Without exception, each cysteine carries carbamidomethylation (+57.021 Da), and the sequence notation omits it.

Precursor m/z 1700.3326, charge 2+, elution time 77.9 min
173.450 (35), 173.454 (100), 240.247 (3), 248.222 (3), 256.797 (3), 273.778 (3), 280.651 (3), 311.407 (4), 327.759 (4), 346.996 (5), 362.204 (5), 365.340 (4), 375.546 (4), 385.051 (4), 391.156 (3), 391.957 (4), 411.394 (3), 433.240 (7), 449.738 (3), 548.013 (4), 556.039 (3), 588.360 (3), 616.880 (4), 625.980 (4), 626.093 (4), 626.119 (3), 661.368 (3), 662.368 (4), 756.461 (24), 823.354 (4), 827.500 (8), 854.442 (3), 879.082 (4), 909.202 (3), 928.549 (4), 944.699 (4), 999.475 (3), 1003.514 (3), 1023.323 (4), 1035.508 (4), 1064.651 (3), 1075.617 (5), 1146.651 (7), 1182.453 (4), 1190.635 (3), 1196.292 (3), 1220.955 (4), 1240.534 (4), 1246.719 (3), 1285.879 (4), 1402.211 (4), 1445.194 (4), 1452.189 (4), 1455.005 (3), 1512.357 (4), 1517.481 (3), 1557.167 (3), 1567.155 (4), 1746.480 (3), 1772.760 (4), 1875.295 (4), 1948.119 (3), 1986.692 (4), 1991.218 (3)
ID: TAYTSVSSDDNVILGM[Oxidation]GNGAGGAVAFTAPLIAGASK, uncertain, 60%
Observed mass: 3398.651 Da
Fragment matches:
y4+	362.204
y5+	433.240
y8+	756.461
y9+	827.500
y10+	928.549
y11+	1075.617
y12+	1146.651
b12+	1240.534

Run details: Organisms in this study: Sulfurospirillum multivorans and Sulfurospirillum cavolei NBRC 109482. The sample: material: cells; extract: crude extract, short SDS gel cleanup. For digestion, trypsin was used. MS/MS on Orbitrap Fusion, fragmentation by HCD.